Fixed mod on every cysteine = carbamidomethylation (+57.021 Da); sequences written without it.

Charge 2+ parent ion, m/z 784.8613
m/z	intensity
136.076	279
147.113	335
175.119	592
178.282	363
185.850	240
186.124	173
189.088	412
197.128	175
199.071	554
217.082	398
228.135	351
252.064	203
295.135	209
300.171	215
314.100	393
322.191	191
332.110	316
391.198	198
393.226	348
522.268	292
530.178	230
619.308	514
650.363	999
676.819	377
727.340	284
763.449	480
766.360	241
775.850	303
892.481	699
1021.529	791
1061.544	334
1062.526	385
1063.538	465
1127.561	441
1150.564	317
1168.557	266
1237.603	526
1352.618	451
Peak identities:
175.119	y(1) +R
322.191	y(2) +F
393.226	y(3) +A
522.268	y(4) +E
650.363	y(5) +K
763.449	y(6) +I
892.481	y(7) +E
1021.529	y(8) +E
1150.564	y(9) +E
1237.603	y(10) +S
619.308	y(10)^2+
1352.618	y(11) +D
676.819	y(11)^2+
727.340	y(12)^2+ +T
217.082	b(2) +DT
332.110	b(3) +D
199.071	b(2)-H2O
314.100	b(3)-H2O
530.178	b(5)-H2O
189.088	a(2)
775.850	p-H2O^2+
Candidate: DTDSEEEIKEAFR
Assignment confidence: near certain
Lower-ranked matches: none
Modified residues: none
Formula: C65H101N17O28
Bonds covered: 12 of 12
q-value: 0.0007
Observed mass: 1567.708 Da
Order not fixed by the main ion series: none

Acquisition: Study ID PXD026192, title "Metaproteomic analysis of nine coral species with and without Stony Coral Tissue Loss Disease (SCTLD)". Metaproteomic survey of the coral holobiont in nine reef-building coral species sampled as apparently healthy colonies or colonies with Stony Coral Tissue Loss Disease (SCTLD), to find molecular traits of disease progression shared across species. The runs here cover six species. Sample details: organism: Colpophyllia natans; material: coral nubbin (tissue with skeleton). The proteins had been digested by trypsin. Instrument | Orbitrap Fusion Lumos.